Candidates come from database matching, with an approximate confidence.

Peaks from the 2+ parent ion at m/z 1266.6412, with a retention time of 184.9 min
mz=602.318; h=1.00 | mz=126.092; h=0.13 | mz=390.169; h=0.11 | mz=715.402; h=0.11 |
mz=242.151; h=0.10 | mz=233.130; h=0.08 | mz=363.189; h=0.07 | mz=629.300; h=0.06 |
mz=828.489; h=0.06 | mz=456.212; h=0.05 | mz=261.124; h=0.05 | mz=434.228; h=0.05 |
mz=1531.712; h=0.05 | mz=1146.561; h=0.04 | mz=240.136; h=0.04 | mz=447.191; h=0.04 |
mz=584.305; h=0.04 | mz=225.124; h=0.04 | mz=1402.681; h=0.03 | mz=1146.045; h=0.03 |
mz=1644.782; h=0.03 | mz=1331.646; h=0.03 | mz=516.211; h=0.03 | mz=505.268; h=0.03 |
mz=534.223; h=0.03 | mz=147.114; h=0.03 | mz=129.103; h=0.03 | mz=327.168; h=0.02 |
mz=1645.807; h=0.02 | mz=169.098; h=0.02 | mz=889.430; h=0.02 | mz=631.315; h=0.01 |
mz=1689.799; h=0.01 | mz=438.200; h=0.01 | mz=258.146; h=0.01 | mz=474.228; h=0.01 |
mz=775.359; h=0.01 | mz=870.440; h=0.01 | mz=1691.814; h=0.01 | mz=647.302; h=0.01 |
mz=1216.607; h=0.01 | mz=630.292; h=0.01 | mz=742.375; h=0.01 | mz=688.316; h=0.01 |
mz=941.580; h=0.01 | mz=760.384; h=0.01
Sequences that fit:
#1 (+42.01)-AKPYEGSILEADC(+57.02)DILIPAASEK | very high
PTMs: acetylation on the N-terminus and carbamidomethylation on C13
Elemental formula: C111H178N26O39S
Theoretical neutral mass: 2531.2465 Da
Source protein: Glutamate dehydrogenase 1, mitochondrial (GLUD1, P00367)
Location: 364-386
Protein's organism: Homo sapiens
Residues the ladder does not order: A1-K2, P3-E5, G6-S7, C13-D14, S21-E22
Labelled peaks: 129.103 y1-18 | 147.114 y1 | 169.098 int(PA) | 225.124 b2-17 | 233.130 int(PY-28) | 240.136 int(PAA) | 242.151 b2 | 258.146 y2-18 | 261.124 int(PY) | 327.168 int(PAAS) | 363.189 y3 | 390.169 int(PYE) | 434.228 y4 | 447.191 int(PYEG) | 456.212 int(PAASE) | 505.268 y5 | 534.223 int(PYEGS) | 584.305 y6-18 | 602.318 y6 | 631.315 b5 | 715.402 y7 | 775.359 b7 | 828.489 y8 | 870.440 b8-18 | 941.580 y9 | 1146.045 y21(2+) | 1216.607 y11 | 1331.646 y12 | 1402.681 y13 | 1531.712 y14 | 1644.782 y15

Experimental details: The sample was obtained from Homo sapiens. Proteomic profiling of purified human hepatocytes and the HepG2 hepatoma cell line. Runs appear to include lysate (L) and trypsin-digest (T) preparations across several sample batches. Sample details: method: Q Exactive, LC-MS/MS. The proteins underwent trypsin digestion. Ions fragmented via HCD.